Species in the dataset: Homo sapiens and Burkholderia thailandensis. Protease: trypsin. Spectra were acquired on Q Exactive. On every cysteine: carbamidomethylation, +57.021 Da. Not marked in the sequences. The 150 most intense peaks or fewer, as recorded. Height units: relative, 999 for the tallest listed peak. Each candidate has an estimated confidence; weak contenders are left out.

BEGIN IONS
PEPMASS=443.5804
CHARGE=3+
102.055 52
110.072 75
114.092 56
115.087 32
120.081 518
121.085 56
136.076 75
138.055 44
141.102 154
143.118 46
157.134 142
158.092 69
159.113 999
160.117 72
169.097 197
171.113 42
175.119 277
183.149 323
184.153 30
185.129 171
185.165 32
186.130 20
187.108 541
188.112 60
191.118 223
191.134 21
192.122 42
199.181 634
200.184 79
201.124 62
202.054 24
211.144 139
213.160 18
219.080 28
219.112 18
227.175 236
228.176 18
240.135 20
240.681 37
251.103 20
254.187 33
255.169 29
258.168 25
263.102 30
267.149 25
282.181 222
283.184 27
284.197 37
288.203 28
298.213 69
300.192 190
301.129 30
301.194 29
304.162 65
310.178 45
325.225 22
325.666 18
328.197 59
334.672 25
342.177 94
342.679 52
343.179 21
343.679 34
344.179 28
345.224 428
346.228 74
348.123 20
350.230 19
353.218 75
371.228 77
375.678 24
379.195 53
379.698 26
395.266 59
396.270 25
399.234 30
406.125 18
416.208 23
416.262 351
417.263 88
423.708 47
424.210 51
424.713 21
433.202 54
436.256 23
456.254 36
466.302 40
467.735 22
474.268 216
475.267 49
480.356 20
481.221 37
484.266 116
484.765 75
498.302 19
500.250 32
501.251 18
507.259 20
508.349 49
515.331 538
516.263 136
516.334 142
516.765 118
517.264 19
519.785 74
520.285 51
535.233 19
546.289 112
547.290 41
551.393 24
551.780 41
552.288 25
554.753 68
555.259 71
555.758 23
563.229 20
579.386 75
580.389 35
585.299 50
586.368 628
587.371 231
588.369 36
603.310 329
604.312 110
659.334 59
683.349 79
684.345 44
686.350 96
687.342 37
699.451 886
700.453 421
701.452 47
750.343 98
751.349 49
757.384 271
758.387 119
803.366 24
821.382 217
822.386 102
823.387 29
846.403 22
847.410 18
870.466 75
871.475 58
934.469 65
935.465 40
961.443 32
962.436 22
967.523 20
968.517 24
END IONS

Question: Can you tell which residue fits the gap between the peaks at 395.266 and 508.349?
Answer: Here the gap is 113.083, a match for leucine or isoleucine (L/I) with its residue mass of 113.084.

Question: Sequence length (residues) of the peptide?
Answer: It has 12 residues.

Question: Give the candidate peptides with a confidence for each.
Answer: LIAPIAM[Oxidation]EEGLR (0.99)

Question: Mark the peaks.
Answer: [(102.055, "E immonium"), (158.092, "y_1-NH3"), (175.119, "y_1"), (199.181, "a_2"), (200.184, "a_2 isotope"), (227.175, "b_2"), (228.176, "b_2 isotope"), (282.181, "int IAP"), (283.184, "int IAP isotope"), (288.203, "y_2"), (298.213, "b_3"), (328.197, "y_3-NH3"), (343.679, "y_6-CH4SO++"), (344.179, "y_6-CH4SO++ isotope"), (345.224, "y_3"), (346.228, "y_3 isotope"), (348.123, "int AM[Oxidation]E"), (353.218, "int APIA"), (375.678, "y_6++"), (395.266, "b_4"), (396.270, "b_4 isotope"), (406.125, "int M[Oxidation]EE"), (456.254, "y_4-H2O"), (467.735, "y_8++"), (474.268, "y_4"), (475.267, "y_4 isotope"), (480.356, "a_5"), (484.266, "y_9-CH4SO++"), (484.765, "y_9-CH4SO++ isotope"), (507.259, "y_9-H2O++"), (508.349, "b_5"), (516.263, "y_9++"), (516.765, "y_9++ isotope"), (517.264, "y_9++ 2nd isotope"), (519.785, "y_10-CH4SO++"), (520.285, "y_10-CH4SO++ isotope"), (551.393, "a_6"), (551.780, "y_10++"), (579.386, "b_6"), (580.389, "b_6 isotope"), (585.299, "y_5-H2O"), (603.310, "y_5"), (604.312, "y_5 isotope"), (686.350, "y_6-CH4SO"), (750.343, "y_6"), (751.349, "y_6 isotope"), (757.384, "y_7-CH4SO"), (758.387, "y_7-CH4SO isotope"), (803.366, "y_7-H2O"), (821.382, "y_7"), (822.386, "y_7 isotope"), (823.387, "y_7 2nd isotope"), (870.466, "y_8-CH4SO"), (871.475, "y_8-CH4SO isotope"), (934.469, "y_8"), (935.465, "y_8 isotope"), (967.523, "y_9-CH4SO")]